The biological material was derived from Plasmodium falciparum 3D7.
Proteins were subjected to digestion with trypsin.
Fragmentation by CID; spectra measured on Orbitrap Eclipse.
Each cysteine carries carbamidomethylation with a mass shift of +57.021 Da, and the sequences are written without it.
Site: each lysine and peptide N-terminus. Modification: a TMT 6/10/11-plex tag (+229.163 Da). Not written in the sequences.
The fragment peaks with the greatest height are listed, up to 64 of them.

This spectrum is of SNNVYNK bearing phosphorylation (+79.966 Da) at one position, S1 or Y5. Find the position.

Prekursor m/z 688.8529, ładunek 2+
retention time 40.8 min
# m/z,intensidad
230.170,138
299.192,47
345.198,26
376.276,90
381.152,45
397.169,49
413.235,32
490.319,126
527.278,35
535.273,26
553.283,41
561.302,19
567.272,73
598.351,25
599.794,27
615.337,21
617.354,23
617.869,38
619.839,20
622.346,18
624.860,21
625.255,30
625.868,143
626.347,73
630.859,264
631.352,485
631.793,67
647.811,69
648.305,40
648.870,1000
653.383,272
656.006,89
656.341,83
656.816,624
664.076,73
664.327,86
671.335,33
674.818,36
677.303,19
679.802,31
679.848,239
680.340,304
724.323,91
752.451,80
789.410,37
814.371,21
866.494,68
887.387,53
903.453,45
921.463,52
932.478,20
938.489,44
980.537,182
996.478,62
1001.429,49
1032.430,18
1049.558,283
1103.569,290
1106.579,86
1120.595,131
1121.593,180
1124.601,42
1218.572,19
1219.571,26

The position is S1, as in S(+79.97)NNVYNK. Checked against y3 at 653.383, b4 at 724.323 and y6 at 980.537: S1 fits, no fit for Y5.

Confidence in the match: very strong
Assignments:
intact tag	230.170
y1	376.276
b1	397.169
b2-H3PO4	413.235
y2	490.319
b3-H3PO4	527.278
b3	625.255
b4-H3PO4	626.347
y3	653.383
precursor-H2O²⁺	679.848
precursor-NH3²⁺	680.340
b4	724.323
y4	752.451
b5-H3PO4	789.410
y5	866.494
b5	887.387
b6-H3PO4	903.453
y6	980.537
b6	1001.429